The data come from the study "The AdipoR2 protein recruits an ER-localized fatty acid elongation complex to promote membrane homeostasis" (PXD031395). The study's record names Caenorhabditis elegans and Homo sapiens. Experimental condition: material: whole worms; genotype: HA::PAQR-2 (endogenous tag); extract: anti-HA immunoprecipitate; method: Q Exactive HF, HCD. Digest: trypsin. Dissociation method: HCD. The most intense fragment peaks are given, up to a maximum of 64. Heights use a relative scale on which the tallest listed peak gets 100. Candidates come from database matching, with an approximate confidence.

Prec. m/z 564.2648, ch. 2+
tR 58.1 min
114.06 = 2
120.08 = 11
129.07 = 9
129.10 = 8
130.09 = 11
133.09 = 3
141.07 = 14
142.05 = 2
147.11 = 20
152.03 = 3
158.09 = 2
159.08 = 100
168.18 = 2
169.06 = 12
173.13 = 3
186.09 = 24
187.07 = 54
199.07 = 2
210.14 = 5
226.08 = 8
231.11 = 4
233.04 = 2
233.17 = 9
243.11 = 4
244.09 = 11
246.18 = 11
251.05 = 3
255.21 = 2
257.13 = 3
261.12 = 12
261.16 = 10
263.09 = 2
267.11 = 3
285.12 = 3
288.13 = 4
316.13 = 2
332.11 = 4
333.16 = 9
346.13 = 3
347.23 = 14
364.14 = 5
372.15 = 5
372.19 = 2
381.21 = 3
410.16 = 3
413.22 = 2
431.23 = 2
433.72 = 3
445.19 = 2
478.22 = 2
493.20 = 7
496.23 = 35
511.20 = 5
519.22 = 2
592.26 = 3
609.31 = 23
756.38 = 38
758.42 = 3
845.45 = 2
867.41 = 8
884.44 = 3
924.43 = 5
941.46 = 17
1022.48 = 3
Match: DAGQFIC[+45.9877]TVK
Estimated probability: 99%
Other candidates: none close
Mods: methylthio (MMTS) blocking on C7
Chemical formula: C48H78N12O15S2
Monoisotopic mass: 1126.5151 Da
Source protein: Disorganized muscle protein 1 (dim-1, Q18066)
Protein positions: 499-508
Stretches of unproven order: D1-A2
Peak annotations:
ion	m/z
Imm-F	120.08
AG internal	129.07
y1-H2O	129.10
y1-NH3	130.09
y1	147.11
GQ-CO internal	158.09
a2	159.08
b2-H2O	169.06
GQ internal	186.09
b2	187.07
b3-H2O	226.08
C[+45.9877]T-H2O internal	233.04
FI-CO internal	233.17
b3	244.09
y2	246.18
C[+45.9877]T internal	251.05
AGQ internal	257.13
FI internal	261.16
IC[+45.9877] internal	263.09
GQF internal	333.16
IC[+45.9877]T-H2O internal	346.13
y3	347.23
IC[+45.9877]T internal	364.14
b4	372.15
FIC[+45.9877] internal	410.16
y7-H2O(2+)	433.72
y4-H2O	478.22
y4	496.23
FIC[+45.9877]T internal	511.20
b5	519.22
y5	609.31
y6	756.38
y7-NH3	867.41
y7	884.44
y8-NH3	924.43
y8	941.46